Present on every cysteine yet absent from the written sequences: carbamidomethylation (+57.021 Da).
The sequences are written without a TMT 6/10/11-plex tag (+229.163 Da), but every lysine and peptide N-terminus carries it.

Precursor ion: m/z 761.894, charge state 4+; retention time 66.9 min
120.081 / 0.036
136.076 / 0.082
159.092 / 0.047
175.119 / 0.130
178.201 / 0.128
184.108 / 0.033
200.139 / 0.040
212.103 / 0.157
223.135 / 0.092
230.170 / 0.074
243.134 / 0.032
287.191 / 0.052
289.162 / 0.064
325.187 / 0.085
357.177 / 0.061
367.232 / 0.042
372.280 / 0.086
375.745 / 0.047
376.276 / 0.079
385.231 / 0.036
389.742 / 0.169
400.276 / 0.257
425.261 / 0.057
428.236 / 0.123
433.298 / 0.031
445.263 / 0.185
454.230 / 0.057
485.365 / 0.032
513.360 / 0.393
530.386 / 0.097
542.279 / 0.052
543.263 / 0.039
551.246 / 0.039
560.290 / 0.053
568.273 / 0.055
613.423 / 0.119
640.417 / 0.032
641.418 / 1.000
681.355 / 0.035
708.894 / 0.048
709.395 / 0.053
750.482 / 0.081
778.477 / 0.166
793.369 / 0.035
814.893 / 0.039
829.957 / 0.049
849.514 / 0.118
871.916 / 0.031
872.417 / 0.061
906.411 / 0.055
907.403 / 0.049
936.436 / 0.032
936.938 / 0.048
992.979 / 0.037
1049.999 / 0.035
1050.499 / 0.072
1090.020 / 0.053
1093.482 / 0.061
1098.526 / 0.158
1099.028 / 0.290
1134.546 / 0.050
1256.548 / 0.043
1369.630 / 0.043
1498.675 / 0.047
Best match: GIIQHAPNLENIELYWNSYN[+0.9840]NRR - 0.99
Formula: C133[13C]4H207N38[15N]O40 | Explained intensity: 87% | Backbone bonds with an ion: 15 of 22 | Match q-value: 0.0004 | Protein's organism: Mus musculus | Residues whose order the peaks leave open: I12-E13, L14-Y19, N21-R22
Annotated peaks: 136.076 immonium Y, 159.092 immonium W, 175.119 y1, 184.108 internal PN-CO, 212.103 internal PN, 223.135 y3++, 230.170 cleaved tag, 243.134 internal LE, 287.191 b1, 325.187 internal PNL, 357.177 internal NLE, 372.280 a2, 389.742 b5++, 400.276 b2, 425.261 b6++, 428.236 y3-NH3, 445.263 y3, 454.230 internal PNLE, 485.365 a3, 513.360 b3, 542.279 y4-H2O, 543.263 y4-NH3, 560.290 y4, 568.273 internal PNLEN, 613.423 a4, 641.418 b4, 681.355 internal PNLENI, 708.894 b11++, 709.395 b11++ 13C, 750.482 a5, 778.477 b5, 814.893 y12++, 829.957 b13++, 849.514 b6, 871.916 y13++, 872.417 y13++ 13C, 906.411 y7-H2O, 907.403 y7-NH3, 936.436 y14++, 936.938 y14++ 13C, 992.979 y15++, 1049.999 y16++, 1050.499 y16++ 13C, 1090.020 y17-NH3++, 1093.482 y8-NH3, 1098.526 y17++, 1099.028 y17++ 13C, 1256.548 y9-NH3, 1369.630 y10-NH3, 1498.675 y11-NH3

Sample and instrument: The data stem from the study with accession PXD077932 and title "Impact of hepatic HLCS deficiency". In terms of species, the sample is from Mus musculus. The sample: run type: fraction series; material: liver; genotype: Hlcs floxed; time: 24 h fasted; tmt mix: eGFP-injected control and iCre-injected Hlcs liver knockout; fraction: 8. The proteins underwent trypsin digestion. These are HCD spectra acquired on Orbitrap Fusion Lumos.